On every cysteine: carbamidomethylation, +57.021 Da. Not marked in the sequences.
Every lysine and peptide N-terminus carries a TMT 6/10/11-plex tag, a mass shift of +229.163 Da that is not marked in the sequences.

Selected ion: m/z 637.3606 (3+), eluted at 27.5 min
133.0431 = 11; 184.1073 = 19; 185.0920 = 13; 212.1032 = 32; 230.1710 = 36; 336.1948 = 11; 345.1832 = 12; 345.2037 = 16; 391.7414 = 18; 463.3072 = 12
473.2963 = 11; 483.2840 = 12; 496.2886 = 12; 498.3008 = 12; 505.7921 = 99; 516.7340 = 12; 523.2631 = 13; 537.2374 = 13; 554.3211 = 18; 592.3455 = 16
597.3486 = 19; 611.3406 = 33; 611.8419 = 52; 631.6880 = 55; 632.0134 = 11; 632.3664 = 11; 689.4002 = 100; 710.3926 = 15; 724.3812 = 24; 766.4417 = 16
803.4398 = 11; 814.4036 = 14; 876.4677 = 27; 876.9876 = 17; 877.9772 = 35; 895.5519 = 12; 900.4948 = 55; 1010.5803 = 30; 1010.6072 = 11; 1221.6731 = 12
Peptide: LRPGEIDPNPESK (99%)
PTMs: only the fixed ones
Matched intensity: 63%
Backbone bonds with an ion: 7 of 12
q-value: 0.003
Residues the ladder does not order: L1-E5, S12-K13
What each peak is:
m/z 463.3072: y2
m/z 592.3455: y3
m/z 689.4002: y4
m/z 345.2037: y4²⁺
m/z 803.4398: y5
m/z 900.4948: y6
m/z 391.7414: b5²⁺
m/z 895.5519: b6
m/z 1010.5803: b7
m/z 505.7921: b7²⁺
m/z 554.3211: b8²⁺
m/z 1221.6731: b9
m/z 611.3406: b9²⁺
m/z 724.3812: b11²⁺
m/z 336.1948: y4-H2O²⁺
m/z 631.6880: parent-NH3³⁺
m/z 184.1073: int. PN-CO
m/z 212.1032: int. PN
m/z 230.1710: intact tag

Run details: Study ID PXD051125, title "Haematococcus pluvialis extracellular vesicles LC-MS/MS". Sample conditions: organism: Haematococcus pluvialis; material: extracellular vesicles from culture medium; treatment: high light (350 µmol/m2/s) and sodium acetate (45 mM) stress; extract: exosome protein extraction kit, tryptic peptides; method: TMT labelling, HPLC fractionation, LC-MS/MS. The sample was digested using trypsin.